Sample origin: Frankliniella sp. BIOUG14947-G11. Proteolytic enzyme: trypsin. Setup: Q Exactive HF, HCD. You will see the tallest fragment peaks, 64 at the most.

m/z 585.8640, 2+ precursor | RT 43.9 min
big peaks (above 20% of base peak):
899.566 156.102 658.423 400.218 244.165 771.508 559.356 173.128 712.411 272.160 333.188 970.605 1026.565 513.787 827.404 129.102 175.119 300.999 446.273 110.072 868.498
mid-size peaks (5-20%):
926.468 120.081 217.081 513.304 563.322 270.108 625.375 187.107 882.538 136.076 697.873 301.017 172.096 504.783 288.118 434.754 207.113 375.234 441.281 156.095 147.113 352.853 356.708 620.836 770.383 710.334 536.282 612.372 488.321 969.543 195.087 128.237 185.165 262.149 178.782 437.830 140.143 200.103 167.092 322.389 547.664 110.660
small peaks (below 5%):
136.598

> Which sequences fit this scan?
1. K(+72.02)AQIVLIASR, 90%

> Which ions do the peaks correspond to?
173.128 (a1), 175.119 (y1), 200.103 (AQ internal), 244.165 (a2), 262.149 (y2), 272.160 (b2), 333.188 (y3), 400.218 (b3), 441.281 (y8-H2O++), 446.273 (y4), 513.304 (b4), 559.356 (y5), 612.372 (b5), 658.423 (y6), 771.508 (y7), 882.538 (y8-NH3), 899.566 (y8), 970.605 (y9)

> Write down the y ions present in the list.
y1, y2, y3, y4, y5, y6, y7, y8 and y9.

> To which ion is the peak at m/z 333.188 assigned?
You are looking at y3 at m/z 333.188, which corresponds to the last 3 residues (ASR), charge 1+.

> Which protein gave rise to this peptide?
LOW QUALITY PROTEIN: vitellogenin (LOC113214498, A0A6J1T7S5, Frankliniella occidentalis), residues 1211 to 1220.